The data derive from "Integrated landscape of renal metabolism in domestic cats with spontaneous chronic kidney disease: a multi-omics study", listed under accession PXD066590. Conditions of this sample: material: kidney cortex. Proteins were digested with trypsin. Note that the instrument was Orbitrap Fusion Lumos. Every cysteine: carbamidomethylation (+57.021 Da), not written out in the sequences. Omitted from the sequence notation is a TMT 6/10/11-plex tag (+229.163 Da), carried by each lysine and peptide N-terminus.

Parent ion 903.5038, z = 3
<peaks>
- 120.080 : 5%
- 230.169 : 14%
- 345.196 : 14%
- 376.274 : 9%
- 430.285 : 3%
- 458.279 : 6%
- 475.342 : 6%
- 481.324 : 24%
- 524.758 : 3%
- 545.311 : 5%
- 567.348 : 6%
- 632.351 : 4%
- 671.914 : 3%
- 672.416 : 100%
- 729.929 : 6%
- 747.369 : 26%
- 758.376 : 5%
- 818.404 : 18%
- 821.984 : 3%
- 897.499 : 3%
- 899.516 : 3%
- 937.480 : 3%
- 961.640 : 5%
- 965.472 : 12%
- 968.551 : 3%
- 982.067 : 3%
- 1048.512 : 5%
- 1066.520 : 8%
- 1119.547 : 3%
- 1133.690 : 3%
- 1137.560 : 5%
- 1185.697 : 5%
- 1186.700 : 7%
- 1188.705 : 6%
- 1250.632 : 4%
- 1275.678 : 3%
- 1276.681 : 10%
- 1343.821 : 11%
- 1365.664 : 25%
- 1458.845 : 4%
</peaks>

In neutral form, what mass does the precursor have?
M = (m/z − 1.00728) × 3 = 2707.490 Da.

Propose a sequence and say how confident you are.
1. DISSDAFTALDPLGDKEVK	99%

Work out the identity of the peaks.
376.274 y1
475.342 y2
961.640 y4
481.324 y4(2+)
1133.690 y6
567.348 y6(2+)
1343.821 y8
672.416 y8(2+)
1458.845 y9
729.929 y9(2+)
821.984 y11(2+)
345.196 b1
458.279 b2
545.311 b3
747.369 b5
818.404 b6
965.472 b7
1066.520 b8
1137.560 b9
1250.632 b10
1365.664 b11
1048.512 b8-18
1119.547 b9-18
430.285 a2
937.480 a7
897.499 parent-18(3+)
120.080 F immonium
230.169 tag ion

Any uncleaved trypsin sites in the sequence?
Yes: after K16 (1 in all).

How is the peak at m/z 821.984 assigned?
m/z 821.984 is identified as y11(2+), representing the last 11 residues (ALDPLGDKEVK), charge 2+.